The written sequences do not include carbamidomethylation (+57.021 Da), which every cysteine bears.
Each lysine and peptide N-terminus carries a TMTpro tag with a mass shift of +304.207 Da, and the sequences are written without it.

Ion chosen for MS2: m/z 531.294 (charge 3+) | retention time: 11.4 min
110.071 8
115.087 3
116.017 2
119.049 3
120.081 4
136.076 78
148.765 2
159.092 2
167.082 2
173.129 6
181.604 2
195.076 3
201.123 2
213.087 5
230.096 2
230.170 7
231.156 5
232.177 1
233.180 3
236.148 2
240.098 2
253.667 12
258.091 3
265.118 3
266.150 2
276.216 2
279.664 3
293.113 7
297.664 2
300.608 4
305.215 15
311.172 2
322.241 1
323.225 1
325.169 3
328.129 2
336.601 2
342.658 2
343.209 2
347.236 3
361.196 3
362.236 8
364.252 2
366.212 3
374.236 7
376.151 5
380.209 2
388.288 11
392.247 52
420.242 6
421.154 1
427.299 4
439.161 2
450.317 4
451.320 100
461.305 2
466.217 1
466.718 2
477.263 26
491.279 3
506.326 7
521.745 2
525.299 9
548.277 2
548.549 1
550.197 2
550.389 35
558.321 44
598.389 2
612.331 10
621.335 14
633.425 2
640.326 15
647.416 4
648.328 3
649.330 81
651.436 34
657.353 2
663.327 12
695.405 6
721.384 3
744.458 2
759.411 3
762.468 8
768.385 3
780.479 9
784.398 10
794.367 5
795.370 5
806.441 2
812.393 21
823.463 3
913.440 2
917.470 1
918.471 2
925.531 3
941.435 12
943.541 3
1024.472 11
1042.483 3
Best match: SPCYETVK (0.99)
PTMs: only the fixed ones | Calculated mass: 1590.8573 Da | Matched intensity: 61% | Bond coverage: 6 of 7 | Protein: Tetraspanin-4 (Tspan4, Q9DCK3) | Species: Mus musculus | Measured neutral mass: 1590.860 Da | Order not fixed by the main ion series: P2-C3
Fragment annotation:
y1 451.320
b3 649.330
imm Y 136.076
b1 392.247
y2 550.389
y3 651.436
b4 812.393
cleaved tag 305.215
a3 621.335
b5 941.435
b6-H2O 1024.472
a4 784.398
y4 780.479
y4-H2O 762.468
internal-YE 293.113
internal-TV-CO 173.129
internal-YE-CO 265.118
b6 1042.483
y5-H2O 925.531
internal-PC 258.091
y5 943.541
a1 364.252
a2 461.305
a5 913.440
y3-H2O 633.425
internal-PC-CO 230.096
internal-TV 201.123
internal-PCYE 550.197
internal-PCY 421.154

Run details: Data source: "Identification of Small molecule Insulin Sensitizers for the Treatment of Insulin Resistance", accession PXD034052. This one is from Mus musculus. Proteolysis: trypsin. These are HCD spectra acquired on Orbitrap Eclipse.